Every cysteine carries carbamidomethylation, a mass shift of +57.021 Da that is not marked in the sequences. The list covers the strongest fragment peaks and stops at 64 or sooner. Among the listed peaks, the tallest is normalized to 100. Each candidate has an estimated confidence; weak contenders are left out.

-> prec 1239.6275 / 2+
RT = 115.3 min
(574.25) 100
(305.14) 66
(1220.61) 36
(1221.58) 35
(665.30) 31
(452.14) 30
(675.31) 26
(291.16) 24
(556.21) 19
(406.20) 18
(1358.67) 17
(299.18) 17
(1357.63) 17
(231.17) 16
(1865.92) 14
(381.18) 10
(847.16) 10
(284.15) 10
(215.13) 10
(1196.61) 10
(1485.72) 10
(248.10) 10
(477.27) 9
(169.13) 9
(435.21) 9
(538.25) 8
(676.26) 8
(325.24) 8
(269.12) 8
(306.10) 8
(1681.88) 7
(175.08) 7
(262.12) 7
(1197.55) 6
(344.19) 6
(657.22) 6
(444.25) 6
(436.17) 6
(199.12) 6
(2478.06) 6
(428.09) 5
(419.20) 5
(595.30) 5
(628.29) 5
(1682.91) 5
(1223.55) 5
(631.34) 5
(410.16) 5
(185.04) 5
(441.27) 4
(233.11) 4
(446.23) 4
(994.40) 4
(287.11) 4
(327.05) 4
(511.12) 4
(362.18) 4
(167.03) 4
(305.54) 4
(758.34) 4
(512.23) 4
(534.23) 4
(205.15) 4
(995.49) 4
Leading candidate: YYQGTPSPVKHPELTDMVIFR
Assignment confidence: near certain, 99%
Next best: nothing close
PTMs: none
Formula: C114H172N28O32S
Monoisotopic mass: 2477.2413 Da
Precursor mass error: -0.4 ppm
Matched intensity: 37%
Backbone bonds with an ion: 11 of 20
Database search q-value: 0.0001
Protein: Isocitrate dehydrogenase [NADP] (icd, P08200)
Organism: Escherichia coli
Marked peaks: [(175.08, "y1"), (299.18, "a2"), (305.14, "y2-NH3"), (327.05, "b2"), (435.21, "y3"), (534.23, "y4"), (595.30, "b5-H2O"), (665.30, "y5"), (994.40, "y8"), (1220.61, "y10"), (1221.58, "y10 M+1"), (1357.63, "y11"), (1358.67, "y11 M+1"), (1485.72, "y12"), (1681.88, "y14"), (1682.91, "y14 M+1"), (1865.92, "y16")]

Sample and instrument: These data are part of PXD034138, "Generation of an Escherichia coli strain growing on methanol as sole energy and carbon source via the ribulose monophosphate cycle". The sample derives from Escherichia coli. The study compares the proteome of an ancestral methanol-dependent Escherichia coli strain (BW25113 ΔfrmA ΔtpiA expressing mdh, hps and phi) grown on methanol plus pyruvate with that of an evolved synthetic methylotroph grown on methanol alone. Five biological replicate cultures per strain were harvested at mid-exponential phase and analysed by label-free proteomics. Recorded for this sample: material: cells. Digested with trypsin. Instrument for these spectra: Orbitrap Fusion Lumos. Fragment m/z values are accurate only to about 0.5.